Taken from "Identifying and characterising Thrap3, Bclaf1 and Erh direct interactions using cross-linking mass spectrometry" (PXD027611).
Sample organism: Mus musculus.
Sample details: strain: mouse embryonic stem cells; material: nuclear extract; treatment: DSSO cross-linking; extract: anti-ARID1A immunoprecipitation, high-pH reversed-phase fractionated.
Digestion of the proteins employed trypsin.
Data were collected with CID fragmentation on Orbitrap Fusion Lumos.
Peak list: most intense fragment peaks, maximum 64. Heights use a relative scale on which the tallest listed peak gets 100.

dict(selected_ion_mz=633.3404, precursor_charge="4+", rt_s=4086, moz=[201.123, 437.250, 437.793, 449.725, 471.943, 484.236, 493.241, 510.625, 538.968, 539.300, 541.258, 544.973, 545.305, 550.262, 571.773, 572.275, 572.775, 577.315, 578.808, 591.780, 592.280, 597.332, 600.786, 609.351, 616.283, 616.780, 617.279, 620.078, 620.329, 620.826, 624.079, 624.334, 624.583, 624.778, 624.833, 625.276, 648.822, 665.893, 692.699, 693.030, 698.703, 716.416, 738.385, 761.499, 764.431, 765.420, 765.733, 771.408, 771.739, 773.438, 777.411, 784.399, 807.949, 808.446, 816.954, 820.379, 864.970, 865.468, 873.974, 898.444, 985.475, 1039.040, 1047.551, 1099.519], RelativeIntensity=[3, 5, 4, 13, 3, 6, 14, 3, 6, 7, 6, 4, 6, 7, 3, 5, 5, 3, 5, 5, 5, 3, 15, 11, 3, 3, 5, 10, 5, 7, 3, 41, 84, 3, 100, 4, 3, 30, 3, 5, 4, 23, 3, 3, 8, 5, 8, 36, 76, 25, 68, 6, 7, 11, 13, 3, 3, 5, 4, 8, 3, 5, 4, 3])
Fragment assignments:
761.499 → y6+
437.793 → y7++ +I
609.351 → y10++ +NND
665.893 → y11++ +L
716.416 → y12++ +T
773.438 → y13++ +N
816.954 → y14++ +S
544.973 → y14+++
873.974 → y15++ +N
1047.551 → y18++ +PSY
698.703 → y18+++
777.411 → y20+++ +VH
201.123 → b2+ +SI
437.250 → b4+ +VH
784.399 → b7+ +PSY
898.444 → b8+ +N
449.725 → b8++
985.475 → b9+ +S
493.241 → b9++
1099.519 → b10+ +N
550.262 → b10++
600.786 → b11++ +T
764.431 → y13-H2O++
807.949 → y14-H2O++
808.446 → y14-NH3++
864.970 → y15-H2O++
865.468 → y15-NH3++
1039.040 → y18-NH3++
484.236 → b9-H2O++
541.258 → b10-H2O++
591.780 → b11-H2O++
820.379 → b15-NH3++
545.305 → y14+++ 13C
592.280 → b11-H2O++ 13C
Best hit: SIVHPSYNSNTLNNDIM(ox)LIKLK (high)
Chemical formula: C111H184N30O35S | Theoretical neutral mass: 2529.3261 Da | Error: +2.5 ppm | Explained intensity: 43% | Cleavages seen: 10 of 21 | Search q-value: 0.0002 | Protein: Serine protease 1 (PRSS1, P00760) | Species: Bos taurus | Observed mass: 2529.332 Da | Order not fixed by the main ion series: S1-I2, V3-H4, P5-Y7, N13-D15, M17-K22